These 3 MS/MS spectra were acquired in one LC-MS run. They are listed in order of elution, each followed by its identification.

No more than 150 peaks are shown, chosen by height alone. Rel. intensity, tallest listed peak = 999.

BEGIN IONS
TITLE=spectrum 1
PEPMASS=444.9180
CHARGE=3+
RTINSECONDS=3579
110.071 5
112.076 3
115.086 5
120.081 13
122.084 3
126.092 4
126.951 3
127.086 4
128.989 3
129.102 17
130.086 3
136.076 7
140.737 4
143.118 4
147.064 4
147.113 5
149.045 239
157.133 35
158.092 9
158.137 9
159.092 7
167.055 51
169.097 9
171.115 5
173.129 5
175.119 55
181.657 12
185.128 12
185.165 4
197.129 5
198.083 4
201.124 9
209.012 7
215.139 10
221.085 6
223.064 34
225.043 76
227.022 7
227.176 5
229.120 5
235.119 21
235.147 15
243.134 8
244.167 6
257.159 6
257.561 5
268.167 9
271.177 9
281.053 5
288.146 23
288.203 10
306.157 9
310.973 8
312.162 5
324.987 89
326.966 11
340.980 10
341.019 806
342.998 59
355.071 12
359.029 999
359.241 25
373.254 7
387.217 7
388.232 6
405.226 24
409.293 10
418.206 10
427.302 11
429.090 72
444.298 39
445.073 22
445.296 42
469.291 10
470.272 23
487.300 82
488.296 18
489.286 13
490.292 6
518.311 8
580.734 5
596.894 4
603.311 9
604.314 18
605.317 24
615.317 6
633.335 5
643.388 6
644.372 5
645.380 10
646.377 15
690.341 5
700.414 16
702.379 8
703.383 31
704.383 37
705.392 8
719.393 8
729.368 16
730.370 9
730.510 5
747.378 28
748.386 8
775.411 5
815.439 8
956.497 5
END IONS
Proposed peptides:
#1 HPAVIDGGVQALR	90%
Elemental formula: C58H97N19O17
Mass error: +0.9 ppm
Matched intensity: 12%
Peak labels: 110.071 (imm(H)), 158.092 (y1-NH3), 175.119 (y1), 235.119 (b2), 271.177 (y2-NH3), 288.146 (b3-H2O), 288.203 (y2), 306.157 (b3), 359.241 (y3), 387.217 (b4-H2O), 405.226 (b4), 469.291 (y4-H2O), 470.272 (y4-NH3), 487.300 (y4), 518.311 (b5), 615.317 (b6-H2O), 633.335 (b6), 643.388 (y6), 700.414 (y7), 729.368 (b8-H2O), 730.370 (b8-H2O isotope), 747.378 (b8), 748.386 (b8 isotope), 815.439 (y8), 956.497 (b10-H2O)

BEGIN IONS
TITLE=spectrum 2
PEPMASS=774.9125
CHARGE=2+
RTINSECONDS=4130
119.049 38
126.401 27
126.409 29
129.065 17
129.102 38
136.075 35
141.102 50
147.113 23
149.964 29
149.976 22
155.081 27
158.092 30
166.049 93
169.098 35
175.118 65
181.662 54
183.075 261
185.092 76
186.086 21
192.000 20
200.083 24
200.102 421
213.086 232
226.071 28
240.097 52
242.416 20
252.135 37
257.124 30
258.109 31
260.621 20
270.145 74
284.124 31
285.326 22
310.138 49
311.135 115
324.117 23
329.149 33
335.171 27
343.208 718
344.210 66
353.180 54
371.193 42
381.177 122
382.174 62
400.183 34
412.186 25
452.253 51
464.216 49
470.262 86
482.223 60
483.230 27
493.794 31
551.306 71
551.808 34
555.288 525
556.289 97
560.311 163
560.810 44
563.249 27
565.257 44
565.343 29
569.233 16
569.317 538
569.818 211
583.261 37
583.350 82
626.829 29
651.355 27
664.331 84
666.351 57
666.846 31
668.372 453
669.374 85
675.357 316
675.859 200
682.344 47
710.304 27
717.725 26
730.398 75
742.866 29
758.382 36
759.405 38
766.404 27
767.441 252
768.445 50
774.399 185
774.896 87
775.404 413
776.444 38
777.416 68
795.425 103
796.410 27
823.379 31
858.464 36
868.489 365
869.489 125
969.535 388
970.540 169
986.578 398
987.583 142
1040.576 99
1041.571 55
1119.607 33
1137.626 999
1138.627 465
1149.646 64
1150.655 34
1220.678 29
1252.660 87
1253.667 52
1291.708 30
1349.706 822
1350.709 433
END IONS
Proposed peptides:
#1 EQAAYPLGTAFRPK	90%
Elemental formula: C71H109N19O20
Mass error: +0.5 ppm
Matched intensity: 9%
Peak labels: 129.102 (y1-H2O), 136.075 (imm(Y)), 147.113 (y1), 240.097 (b2-H2O), 258.109 (b2), 311.135 (b3-H2O), 329.149 (b3), 382.174 (b4-H2O), 400.183 (b4), 493.794 (y9++), 563.249 (b5), 759.405 (y7-NH3), 766.404 (p-NH3++), 986.578 (y9), 987.583 (y9 isotope), 1149.646 (y10), 1150.655 (y10 isotope), 1220.678 (y11), 1291.708 (y12)
Probable co-eluting peptide: AQPDPATTVLPDPAR/2 at m/z 774.90, with 175.118 (y1), 200.102 (b2), 343.208 (y3), 412.186 (b4), 555.288 (y5), 668.372 (y6), 767.441 (y7), 868.489 (y8), 969.535 (y9), 1040.576 (y10), 1137.626 (y11), 1252.660 (y12), 1349.706 (y13)

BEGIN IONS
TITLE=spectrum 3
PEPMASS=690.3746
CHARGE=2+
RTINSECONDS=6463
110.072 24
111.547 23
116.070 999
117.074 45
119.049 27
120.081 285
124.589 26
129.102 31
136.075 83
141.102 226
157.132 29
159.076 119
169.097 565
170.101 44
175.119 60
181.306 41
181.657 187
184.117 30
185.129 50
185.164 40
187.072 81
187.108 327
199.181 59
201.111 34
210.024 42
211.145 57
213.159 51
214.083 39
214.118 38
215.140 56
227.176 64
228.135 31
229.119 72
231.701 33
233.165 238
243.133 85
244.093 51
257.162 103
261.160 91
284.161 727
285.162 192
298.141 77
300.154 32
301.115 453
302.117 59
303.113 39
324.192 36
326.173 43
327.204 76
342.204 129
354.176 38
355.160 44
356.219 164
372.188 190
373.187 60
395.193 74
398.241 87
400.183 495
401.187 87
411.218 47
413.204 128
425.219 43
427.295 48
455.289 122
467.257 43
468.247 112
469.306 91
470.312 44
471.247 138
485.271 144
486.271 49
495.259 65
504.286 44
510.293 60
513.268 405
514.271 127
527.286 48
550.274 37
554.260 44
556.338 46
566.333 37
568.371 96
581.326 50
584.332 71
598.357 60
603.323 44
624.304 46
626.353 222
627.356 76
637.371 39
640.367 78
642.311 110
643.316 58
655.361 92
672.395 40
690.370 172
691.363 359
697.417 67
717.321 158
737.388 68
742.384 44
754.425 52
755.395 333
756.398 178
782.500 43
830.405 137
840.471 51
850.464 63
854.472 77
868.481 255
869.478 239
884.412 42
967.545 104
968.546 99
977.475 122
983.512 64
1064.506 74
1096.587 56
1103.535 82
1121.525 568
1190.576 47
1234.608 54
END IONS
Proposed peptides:
#1 DAGGVLIELVEPAP	99%
Elemental formula: C62H102N14O21
Mass error: +0.2 ppm
Matched intensity: 60%
Peak labels: 116.070 (y1), 117.074 (y1 isotope), 159.076 (a2), 169.097 (y2-H2O), 170.101 (y2-H2O isotope), 185.164 (int(VL-CO)), 187.072 (b2), 187.108 (y2), 199.181 (int(LI-CO)), 213.159 (int(VL)), 214.118 (int(GGV)), 215.140 (int(IE-CO)), 227.176 (int(LI)), 229.119 (int(VE)), 243.133 (int(IE)), 244.093 (b3), 284.161 (y3), 285.162 (y3 isotope), 298.141 (int(EPA)), 301.115 (b4), 302.117 (b4 isotope), 324.192 (int(ELV-H2O)), 326.173 (int(VEP)), 327.204 (int(GGVL)), 342.204 (int(ELV)), 356.219 (int(LIE)), 372.188 (a5), 395.193 (y4-H2O), 400.183 (b5), 401.187 (b5 isotope), 413.204 (y4), 455.289 (int(VLIE)), 469.306 (int(LIEL)), 470.312 (int(LIEL) isotope), 471.247 (int(ELVE)), 485.271 (a6), 486.271 (a6 isotope), 495.259 (b6-H2O), 513.268 (b6), 514.271 (b6 isotope), 598.357 (a7), 626.353 (b7), 627.356 (b7 isotope), 737.388 (b8-H2O), 755.395 (b8), 756.398 (b8 isotope), 850.464 (b9-H2O), 868.481 (b9), 869.478 (b9 isotope), 967.545 (b10), 968.546 (b10 isotope), 1096.587 (b11)

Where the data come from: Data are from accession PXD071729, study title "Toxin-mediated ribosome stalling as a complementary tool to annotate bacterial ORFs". Material from Mycobacterium tuberculosis H37Rv was analysed. The enzyme used for digestion was trypsin. Source instrument: Orbitrap Eclipse.